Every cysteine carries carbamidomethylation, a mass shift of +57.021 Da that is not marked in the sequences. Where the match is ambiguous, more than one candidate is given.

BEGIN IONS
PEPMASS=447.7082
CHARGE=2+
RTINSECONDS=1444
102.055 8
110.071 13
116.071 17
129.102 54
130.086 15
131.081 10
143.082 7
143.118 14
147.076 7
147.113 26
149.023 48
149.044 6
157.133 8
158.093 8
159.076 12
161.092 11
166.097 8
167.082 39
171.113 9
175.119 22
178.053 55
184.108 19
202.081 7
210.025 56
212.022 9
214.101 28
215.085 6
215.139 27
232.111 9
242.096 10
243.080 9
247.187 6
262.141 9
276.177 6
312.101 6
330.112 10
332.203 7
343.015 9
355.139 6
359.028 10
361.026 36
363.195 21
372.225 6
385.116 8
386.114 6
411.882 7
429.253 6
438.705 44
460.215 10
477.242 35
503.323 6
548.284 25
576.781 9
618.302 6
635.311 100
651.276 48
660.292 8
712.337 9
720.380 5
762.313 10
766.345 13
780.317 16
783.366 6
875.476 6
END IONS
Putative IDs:
- QMSANSTR (99%)
PTMs: none; Chemical formula: C33H59N13O14S; Calculated monoisotopic mass: 893.4025 Da; Bond coverage: 6 of 7; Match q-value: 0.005; Order taken from the database: S6-T7
Peaks accounted for: 635.311 y6+ | 438.705 precursor-H2O++ | 477.242 y4+ | 548.284 y5+ | 175.119 y1+ | 363.195 y3+ | 766.345 y7+ | 242.096 b2-H2O+ | 460.215 y4-NH3+ | 330.112 b3-NH3+ | 243.080 b2-NH3+ | 232.111 a2+ | 158.093 y1-NH3+

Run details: Digestion protease: trypsin. Spectra were acquired by HCD fragmentation; the instrument was Q Exactive.